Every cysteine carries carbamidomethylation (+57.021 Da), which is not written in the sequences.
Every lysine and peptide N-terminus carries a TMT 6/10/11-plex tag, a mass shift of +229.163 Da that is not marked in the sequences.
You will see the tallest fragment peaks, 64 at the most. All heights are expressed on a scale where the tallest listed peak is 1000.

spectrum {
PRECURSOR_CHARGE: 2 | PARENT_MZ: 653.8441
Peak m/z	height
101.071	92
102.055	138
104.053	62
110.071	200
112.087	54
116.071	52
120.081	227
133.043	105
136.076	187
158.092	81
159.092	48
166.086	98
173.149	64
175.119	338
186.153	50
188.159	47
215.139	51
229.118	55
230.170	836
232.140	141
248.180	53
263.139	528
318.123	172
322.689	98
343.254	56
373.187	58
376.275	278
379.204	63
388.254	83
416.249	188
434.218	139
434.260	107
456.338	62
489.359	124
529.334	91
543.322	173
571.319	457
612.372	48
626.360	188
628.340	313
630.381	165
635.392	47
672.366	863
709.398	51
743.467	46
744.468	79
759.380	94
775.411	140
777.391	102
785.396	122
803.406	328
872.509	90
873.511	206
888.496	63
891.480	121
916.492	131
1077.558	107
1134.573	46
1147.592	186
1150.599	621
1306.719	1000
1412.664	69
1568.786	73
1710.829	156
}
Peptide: FGHTMLQPF
Estimated confidence: secure, 99%
Formula: C59[13C]4H92N13[15N]O14S
Calculated monoisotopic mass: 1305.6743 Da
Intensity explained: 42%
Bond coverage: 7 of 8
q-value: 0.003
Protein: Eosinophil peroxidase (EPX, P11678)
Location: 472-480
Measured neutral mass: 1305.674 Da
Termini: one end was not made by the enzyme
Residues the ladder does not order: F1-G2
Annotated peaks: 672.37 -> b4, 230.17 -> whole tag, 263.14 -> y2, 571.32 -> b3, 803.41 -> b5, 120.08 -> immonium F, 110.07 -> immonium H, 416.25 -> b2-H2O, 543.32 -> a3, 775.41 -> a5, 916.49 -> b6, 785.40 -> b5-H2O, 434.26 -> b2, 166.09 -> y1, 101.07 -> immonium Q, 888.50 -> a6, 104.05 -> immonium M, 373.19 -> y3-H2O

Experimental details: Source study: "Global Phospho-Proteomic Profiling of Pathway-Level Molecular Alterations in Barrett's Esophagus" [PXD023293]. Biological source: Homo sapiens. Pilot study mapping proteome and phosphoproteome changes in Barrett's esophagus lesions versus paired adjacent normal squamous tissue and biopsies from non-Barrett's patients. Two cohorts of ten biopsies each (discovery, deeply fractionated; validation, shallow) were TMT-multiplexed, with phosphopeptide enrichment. The sample: material: esophageal biopsy; multiplexed: Barrett's esophagus, paired adjacent normal and non-Barrett's control biopsies. Protease used: trypsin. Acquired on Q Exactive HF-X. Peaks come from MaxQuant's processed lists, in which most multiply charged fragments are given as 1+.